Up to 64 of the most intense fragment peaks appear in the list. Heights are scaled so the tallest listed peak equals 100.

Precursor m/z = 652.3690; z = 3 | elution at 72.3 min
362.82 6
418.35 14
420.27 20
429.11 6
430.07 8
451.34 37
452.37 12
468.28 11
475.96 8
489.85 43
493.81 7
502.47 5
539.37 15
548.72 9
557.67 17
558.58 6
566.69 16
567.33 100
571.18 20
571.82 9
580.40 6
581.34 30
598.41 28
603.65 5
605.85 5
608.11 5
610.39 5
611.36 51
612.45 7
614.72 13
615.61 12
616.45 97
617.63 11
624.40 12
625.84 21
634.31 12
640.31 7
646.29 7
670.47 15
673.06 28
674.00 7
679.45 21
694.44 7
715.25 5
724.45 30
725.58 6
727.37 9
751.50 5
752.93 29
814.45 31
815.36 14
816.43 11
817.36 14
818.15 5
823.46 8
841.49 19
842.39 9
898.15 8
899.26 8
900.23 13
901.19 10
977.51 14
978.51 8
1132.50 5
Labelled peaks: 451.34 y1; 611.36 y2; 724.45 y3; 362.82 y3(2+); 823.46 y4; 418.35 b1; 1132.50 b7; 566.69 b7(2+); 616.45 b8(2+); 673.06 b9(2+); 752.93 b10(2+); 493.81 b6-H2O(2+); 612.45 y2 isotope; 725.58 y3 isotope
Ranked matches: {"(tmtpro)-IPWDSTQVIC(cam)K(tmtpro)": "fairly high, 90%"}
Elemental formula: C76[13C]14H145N17[15N]4O24S; Theoretical neutral mass: 1954.0843 Da; Error: +0.4 ppm; Matched intensity: 33%; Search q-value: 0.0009; Protein match: Podocalyxin-like protein 2 (PODXL2, Q9NZ53); Taxon: Homo sapiens

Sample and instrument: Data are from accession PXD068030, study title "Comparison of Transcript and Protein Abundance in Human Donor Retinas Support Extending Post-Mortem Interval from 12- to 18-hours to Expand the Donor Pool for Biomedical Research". The analysed material came from Homo sapiens. Digest: trypsin. Acquired on Orbitrap Eclipse with CID. Low-resolution MS/MS; allow 0.5 m/z on fragment masses.